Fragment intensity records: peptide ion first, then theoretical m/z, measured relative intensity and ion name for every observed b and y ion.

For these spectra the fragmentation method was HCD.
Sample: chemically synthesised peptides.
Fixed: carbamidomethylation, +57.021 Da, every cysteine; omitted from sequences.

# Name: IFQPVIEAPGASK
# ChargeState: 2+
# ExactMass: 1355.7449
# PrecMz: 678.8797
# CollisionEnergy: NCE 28
234.145 / 2 (y2+);
261.160 / 23 (b2+);
386.714 / 1 (y8++);
389.218 / 25 (b3+);
459.256 / 23 (y5+);
484.774 / 18 (y10++);
530.293 / 14 (y6+);
548.803 / 5 (y11++);
585.340 / 2 (b5+);
659.336 / 16 (y7+);
772.420 / 13 (y8+);
871.488 / 5 (y9+);
968.541 / 100 (y10+);
1096.600 / 4 (y11+)
END

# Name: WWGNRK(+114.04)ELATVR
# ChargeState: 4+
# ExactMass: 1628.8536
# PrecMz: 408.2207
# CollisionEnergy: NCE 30
175.119 / 33 (y1+);
188.121 / 4 (y3++);
223.640 / 1 (y4++);
274.187 / 26 (y2+);
373.166 / 3 (b2+);
375.235 / 100 (y3+);
400.898 / 1 (y9+++);
446.272 / 88 (y4+);
481.932 / 2 (y11+++);
543.823 / 4 (y8++);
559.356 / 30 (y5+);
600.844 / 31 (y9++);
629.355 / 31 (y10++);
688.399 / 7 (y6+)
END

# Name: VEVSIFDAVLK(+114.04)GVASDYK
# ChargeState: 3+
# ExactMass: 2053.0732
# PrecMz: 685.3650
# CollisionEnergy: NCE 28
147.113 / 6 (y1+);
229.118 / 100 (b2+);
310.176 / 19 (y2+);
328.187 / 15 (b3+);
415.219 / 4 (b4+);
491.254 / 13 (y8++);
512.235 / 17 (y4+);
547.796 / 15 (y9++);
583.272 / 27 (y5+);
597.330 / 4 (y10++);
632.848 / 3 (y11++);
682.341 / 5 (y6+);
690.362 / 6 (y12++);
739.362 / 63 (y7+);
763.896 / 32 (y13++);
820.438 / 14 (y14++);
861.435 / 6 (b8+);
863.954 / 50 (y15++);
913.488 / 90 (y16++);
960.504 / 4 (b9+);
978.010 / 22 (y17++);
981.500 / 27 (y8+);
1094.584 / 28 (y9+);
1193.652 / 10 (y10+);
1264.690 / 7 (y11+);
1379.717 / 9 (y12+);
1526.785 / 3 (y13+)
END

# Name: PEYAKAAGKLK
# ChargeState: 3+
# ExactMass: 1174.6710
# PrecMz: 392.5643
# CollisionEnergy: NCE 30
147.113 / 43 (y1+);
223.160 / 2 (y4++);
227.103 / 100 (b2+);
258.679 / 12 (y5++);
260.197 / 32 (y2+);
294.197 / 15 (y6++);
295.153 / 5 (b5++);
330.671 / 25 (b6++);
358.245 / 22 (y7++);
366.190 / 5 (b7++);
390.166 / 69 (b3+);
393.763 / 17 (y8++);
445.313 / 58 (y4+);
458.748 / 9 (b9++);
461.203 / 31 (b4+);
475.295 / 45 (y9++);
515.290 / 4 (b10++);
516.350 / 87 (y5+);
539.816 / 39 (y10++);
587.388 / 87 (y6+);
589.298 / 9 (b5+);
660.335 / 3 (b6+);
715.482 / 18 (y7+);
731.372 / 2 (b7+);
786.520 / 16 (y8+);
788.394 / 1 (b8+);
916.489 / 1 (b9+)
END

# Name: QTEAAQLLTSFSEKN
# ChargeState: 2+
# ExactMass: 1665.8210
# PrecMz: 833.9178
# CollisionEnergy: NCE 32
230.114 / 40 (b2+);
261.156 / 64 (y2+);
359.156 / 24 (b3+);
390.198 / 21 (y3+);
430.193 / 22 (b4+);
477.230 / 56 (y4+);
501.230 / 27 (b5+);
624.299 / 41 (y5+);
629.289 / 18 (b6+);
711.331 / 58 (y6+);
812.378 / 100 (y7+);
925.463 / 81 (y8+);
1038.547 / 68 (y9+);
1166.605 / 37 (y10+);
1237.642 / 42 (y11+);
1308.679 / 33 (y12+);
1538.770 / 17 (y14+)
END

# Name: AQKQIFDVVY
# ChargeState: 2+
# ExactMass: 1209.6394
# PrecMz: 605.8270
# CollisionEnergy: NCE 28
182.081 / 100 (y1+);
200.103 / 23 (b2+);
281.150 / 94 (y2+);
328.198 / 6 (b3+);
380.218 / 2 (y3+);
416.222 / 69 (b7++);
456.257 / 16 (b4+);
465.756 / 66 (b8++);
495.245 / 1 (y4+);
515.290 / 5 (b9++);
569.341 / 21 (b5+);
642.313 / 1 (y5+);
716.409 / 12 (b6+);
831.436 / 52 (b7+);
930.504 / 96 (b8+);
1011.551 / 9 (y8+);
1029.573 / 19 (b9+)
END

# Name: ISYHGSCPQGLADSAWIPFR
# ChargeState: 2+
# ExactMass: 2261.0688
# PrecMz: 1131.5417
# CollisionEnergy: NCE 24
175.119 / 12 (y1+);
419.240 / 100 (y3+);
501.246 / 21 (b4+);
532.324 / 18 (y4+);
558.267 / 15 (b5+);
645.299 / 8 (b6+);
805.330 / 45 (b7+);
876.473 / 42 (y7+);
949.952 / 54 (y17++);
991.500 / 8 (y8+);
1030.441 / 13 (b9+);
1031.484 / 25 (y18++);
1062.537 / 16 (y9+);
1075.000 / 10 (y19++);
1200.547 / 11 (b11+);
1232.642 / 14 (y11+);
1386.611 / 27 (b13+);
1457.754 / 51 (y13+);
1617.784 / 9 (y14+);
1730.759 / 8 (b16+);
1761.838 / 33 (y16+);
1843.843 / 37 (b17+)
END

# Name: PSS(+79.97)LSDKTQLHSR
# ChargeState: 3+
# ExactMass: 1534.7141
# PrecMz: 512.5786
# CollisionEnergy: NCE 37
175.119 / 24 (y1+);
185.092 / 26 (b2+);
262.151 / 35 (y2+);
352.090 / 8 (b3+);
371.204 / 8 (y6++);
399.210 / 78 (y3+);
435.251 / 23 (y7++);
492.765 / 8 (y8++);
512.294 / 65 (y4+);
536.281 / 31 (y9++);
592.823 / 9 (y10++);
640.353 / 64 (y5+);
741.400 / 100 (y6+);
869.495 / 29 (y7+);
984.522 / 14 (y8+);
1071.554 / 26 (y9+)
END

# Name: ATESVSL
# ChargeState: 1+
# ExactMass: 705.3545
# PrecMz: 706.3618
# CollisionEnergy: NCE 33
132.102 / 5 (y1+);
173.092 / 100 (b2+);
219.134 / 67 (y2+);
302.135 / 30 (b3+);
318.202 / 8 (y3+);
389.167 / 83 (b4+);
488.235 / 10 (b5+);
575.267 / 8 (b6+)
END

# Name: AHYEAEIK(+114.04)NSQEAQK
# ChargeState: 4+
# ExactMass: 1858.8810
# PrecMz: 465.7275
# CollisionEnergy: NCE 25
147.113 / 21 (y1+);
209.103 / 27 (b2+);
251.108 / 4 (b4++);
275.171 / 8 (y2+);
286.627 / 5 (b5++);
302.158 / 2 (y5++);
345.674 / 10 (y6++);
346.208 / 39 (y3+);
351.148 / 10 (b6++);
372.167 / 19 (b3+);
402.696 / 4 (y7++);
419.867 / 5 (b10+++);
475.251 / 81 (y4+);
501.209 / 55 (b4+);
523.765 / 82 (y8++);
528.759 / 10 (b8++);
572.246 / 86 (b5+);
580.307 / 68 (y9++);
585.781 / 8 (b9++);
603.310 / 11 (y5+);
629.297 / 15 (b10++);
644.828 / 8 (y10++);
680.347 / 3 (y11++);
690.342 / 14 (y6+);
693.326 / 5 (b11++);
701.289 / 100 (b6+);
757.847 / 3 (b12++);
793.366 / 2 (b13++);
804.385 / 20 (y7+);
814.373 / 24 (b7+);
1046.522 / 4 (y8+)
END